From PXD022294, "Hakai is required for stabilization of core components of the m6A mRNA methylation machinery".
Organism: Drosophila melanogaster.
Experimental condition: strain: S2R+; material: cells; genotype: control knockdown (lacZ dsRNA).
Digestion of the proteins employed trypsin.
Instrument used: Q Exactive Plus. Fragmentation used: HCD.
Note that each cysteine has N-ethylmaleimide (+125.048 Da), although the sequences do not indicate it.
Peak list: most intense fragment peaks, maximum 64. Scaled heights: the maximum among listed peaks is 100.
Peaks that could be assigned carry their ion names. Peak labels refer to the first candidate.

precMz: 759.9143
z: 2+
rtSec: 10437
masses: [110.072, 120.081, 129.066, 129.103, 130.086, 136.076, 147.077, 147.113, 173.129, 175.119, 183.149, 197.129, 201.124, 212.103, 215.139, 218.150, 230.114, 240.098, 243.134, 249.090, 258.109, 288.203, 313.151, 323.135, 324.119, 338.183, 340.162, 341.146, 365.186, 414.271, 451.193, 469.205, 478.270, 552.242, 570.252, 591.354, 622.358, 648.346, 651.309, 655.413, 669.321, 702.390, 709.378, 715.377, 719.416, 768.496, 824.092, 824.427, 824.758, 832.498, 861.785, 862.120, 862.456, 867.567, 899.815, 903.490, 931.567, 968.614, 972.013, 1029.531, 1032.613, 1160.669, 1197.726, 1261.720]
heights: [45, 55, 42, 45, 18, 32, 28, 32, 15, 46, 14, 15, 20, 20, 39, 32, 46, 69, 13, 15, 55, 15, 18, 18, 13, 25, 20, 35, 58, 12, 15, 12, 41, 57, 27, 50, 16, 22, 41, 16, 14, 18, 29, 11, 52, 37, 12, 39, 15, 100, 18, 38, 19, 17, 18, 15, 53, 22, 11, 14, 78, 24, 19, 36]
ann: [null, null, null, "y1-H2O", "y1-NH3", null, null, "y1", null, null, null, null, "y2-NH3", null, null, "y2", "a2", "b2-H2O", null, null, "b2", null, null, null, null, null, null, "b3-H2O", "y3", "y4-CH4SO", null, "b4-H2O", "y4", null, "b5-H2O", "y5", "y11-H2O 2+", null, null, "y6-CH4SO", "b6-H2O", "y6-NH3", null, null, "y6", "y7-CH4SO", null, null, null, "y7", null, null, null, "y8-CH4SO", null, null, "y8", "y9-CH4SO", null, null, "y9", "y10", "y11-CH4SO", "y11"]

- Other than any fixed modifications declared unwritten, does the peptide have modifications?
  Yes, it bears oxidation on M11.

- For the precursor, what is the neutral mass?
  First m/z − 1.00728, then × 2: 1517.814 Da.

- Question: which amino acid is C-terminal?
  Residue: lysine (K).

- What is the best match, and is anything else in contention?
  EQTQTVLQLLM(ox)AK
Certainty: near certain

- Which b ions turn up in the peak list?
  b2.

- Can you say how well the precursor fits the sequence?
  The theoretical m/z is 759.9134, which gives an error of +1.1 ppm.